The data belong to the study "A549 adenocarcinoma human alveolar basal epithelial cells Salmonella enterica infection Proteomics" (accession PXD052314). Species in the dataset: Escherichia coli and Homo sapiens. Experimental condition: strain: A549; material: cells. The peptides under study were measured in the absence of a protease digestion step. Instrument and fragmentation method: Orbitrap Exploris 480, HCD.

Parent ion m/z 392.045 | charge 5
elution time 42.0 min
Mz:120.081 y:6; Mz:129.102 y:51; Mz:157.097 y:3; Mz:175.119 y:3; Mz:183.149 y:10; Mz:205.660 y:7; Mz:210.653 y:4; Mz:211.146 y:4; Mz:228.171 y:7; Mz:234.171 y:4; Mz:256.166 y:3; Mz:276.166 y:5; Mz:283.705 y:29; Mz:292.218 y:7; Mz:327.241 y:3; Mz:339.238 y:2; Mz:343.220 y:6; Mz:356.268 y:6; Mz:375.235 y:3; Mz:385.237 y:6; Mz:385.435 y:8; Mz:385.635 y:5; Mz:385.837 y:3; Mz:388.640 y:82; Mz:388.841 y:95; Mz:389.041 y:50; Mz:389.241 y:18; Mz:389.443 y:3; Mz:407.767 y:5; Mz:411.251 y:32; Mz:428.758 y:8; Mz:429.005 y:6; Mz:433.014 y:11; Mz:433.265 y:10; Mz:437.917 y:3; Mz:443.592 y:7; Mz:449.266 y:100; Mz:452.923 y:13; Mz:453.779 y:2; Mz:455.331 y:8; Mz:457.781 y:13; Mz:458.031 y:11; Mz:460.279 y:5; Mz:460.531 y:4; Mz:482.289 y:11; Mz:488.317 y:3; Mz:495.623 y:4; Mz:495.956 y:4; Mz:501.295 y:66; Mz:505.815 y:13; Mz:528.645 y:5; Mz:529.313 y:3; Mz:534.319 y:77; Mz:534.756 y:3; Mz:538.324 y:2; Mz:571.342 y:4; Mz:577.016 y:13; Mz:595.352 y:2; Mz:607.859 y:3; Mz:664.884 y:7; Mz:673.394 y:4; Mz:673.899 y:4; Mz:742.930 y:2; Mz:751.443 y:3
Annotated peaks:
* 175.119 = y1 +R
* 276.166 = y2 +T
* 375.235 = y3 +V
* 488.317 = y4 +L
* 407.767 = y7^2+ +IGR
* 343.220 = y9^3+ +GR
* 411.251 = y11^3+ +GF
* 673.394 = y12^2+ +N
* 449.266 = y12^3+
* 482.289 = y13^3+ +V
* 751.443 = y14^2+ +G
* 501.295 = y14^3+
* 534.319 = y15^3+ +V
* 577.016 = y16^3+ +K
* 228.171 = b2 +KV
* 356.268 = b3 +K
* 455.331 = b4 +V
* 505.815 = y9-NH3^2+
* 607.859 = y11-NH3^2+
* 664.884 = y12-NH3^2+
* 742.930 = y14-NH3^2+
* 211.146 = b2-NH3
* 339.238 = b3-NH3
* 388.640 = p-NH3^5+
* 129.102 = int. VG-CO
* 157.097 = int. VG
* 256.166 = int. VGV
* 327.241 = int. VKV
* 120.081 = F immonium
* 388.841 = p-NH3^5+ M+1
* 389.041 = p-NH3^5+ M+2
* 389.241 = p-NH3^5+ M+3
* 673.899 = y12^2+ M+1
Sequences that fit: {"KVKVGVNGFGRIGRLVTR": 0.99}
PTMs: none
Calculated monoisotopic mass: 1955.1905 Da
Explained intensity: 77%
Backbone bonds with an ion: 12 of 17
Source protein: Glyceraldehyde-3-phosphate dehydrogenase (GAPDH, P04406)
Position in protein: 3-20
Species: Homo sapiens
Order not fixed by the main ion series: K1-V2, G8-F9, G10-R11, I12-R14